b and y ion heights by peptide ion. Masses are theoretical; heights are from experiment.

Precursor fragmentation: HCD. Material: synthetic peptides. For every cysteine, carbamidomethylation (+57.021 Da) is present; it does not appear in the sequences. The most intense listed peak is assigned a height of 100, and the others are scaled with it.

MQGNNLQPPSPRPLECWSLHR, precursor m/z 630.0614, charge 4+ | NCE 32
175.119 = 8 [y1]
260.106 = 9 [b2]
312.178 = 2 [y2]
317.128 = 1 [b3]
425.262 = 3 [y3]
429.706 = 1 [y6^2]
431.171 = 1 [b4]
512.294 = 9 [y4]
545.214 = 12 [b5]
545.612 = 4 [y13^3]
577.963 = 25 [y14^3]
658.298 = 4 [b6]
698.373 = 3 [y5]
725.872 = 6 [y11^2]
769.388 = 6 [y12^2]
786.356 = 1 [b7]
817.915 = 32 [y13^2]
866.441 = 100 [y14^2]
930.470 = 9 [y15^2]
987.012 = 2 [y16^2]
1197.583 = 1 [y9]

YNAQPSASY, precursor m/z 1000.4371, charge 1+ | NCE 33
182.081 = 6 [y1]
269.113 = 11 [y2]
278.114 = 60 [b2]
340.150 = 7 [y3]
349.151 = 49 [b3]
427.182 = 6 [y4]
477.209 = 10 [b4]
524.235 = 100 [y5]
652.294 = 2 [y6]
732.331 = 2 [b7]

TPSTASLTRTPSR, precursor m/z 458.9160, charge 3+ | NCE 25
175.119 = 1 [y1]
199.108 = 13 [b2]
286.140 = 2 [b3]
359.204 = 1 [y3]
458.248 = 15 [b9^2]
494.780 = 17 [y9^2]
545.304 = 23 [y10^2]
588.820 = 100 [y11^2]
637.347 = 23 [y12^2]

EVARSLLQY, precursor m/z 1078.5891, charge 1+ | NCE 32
229.118 = 8 [b2]
300.155 = 5 [b3]
310.140 = 16 [y2]
423.224 = 6 [y3]
456.257 = 56 [b4]
543.289 = 22 [b5]
656.373 = 13 [b6]
769.457 = 27 [b7]
779.441 = 10 [y6]
850.478 = 12 [y7]
897.515 = 100 [b8]
949.547 = 62 [y8]

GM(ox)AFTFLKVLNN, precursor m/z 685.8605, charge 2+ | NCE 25
133.061 = 15 [y1]
205.064 = 71 [b2]
247.104 = 34 [y2]
276.101 = 100 [b3]
360.188 = 14 [y3]
423.170 = 32 [b4]
459.256 = 7 [y4]
524.217 = 16 [b5]
562.812 = 5 [b10^2]
587.351 = 39 [y5]
619.834 = 15 [b11^2]
671.286 = 11 [b6]
700.435 = 32 [y6]
784.370 = 16 [b7]
847.504 = 49 [y7]
912.465 = 9 [b8]
948.551 = 88 [y8]
1011.533 = 43 [b9]
1095.620 = 41 [y9]
1124.617 = 47 [b10]
1166.657 = 53 [y10]
1238.660 = 5 [b11]

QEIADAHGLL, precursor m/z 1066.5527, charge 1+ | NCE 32
258.108 = 19 [b2]
371.193 = 17 [b3]
439.266 = 100 [y4]
442.230 = 5 [b4]
510.303 = 34 [y5]
557.257 = 12 [b5]
625.330 = 18 [y6]
628.294 = 13 [b6]
696.367 = 22 [y7]
765.353 = 38 [b7]
809.452 = 14 [y8]
822.374 = 48 [b8]
935.458 = 38 [b9]
938.494 = 3 [y9]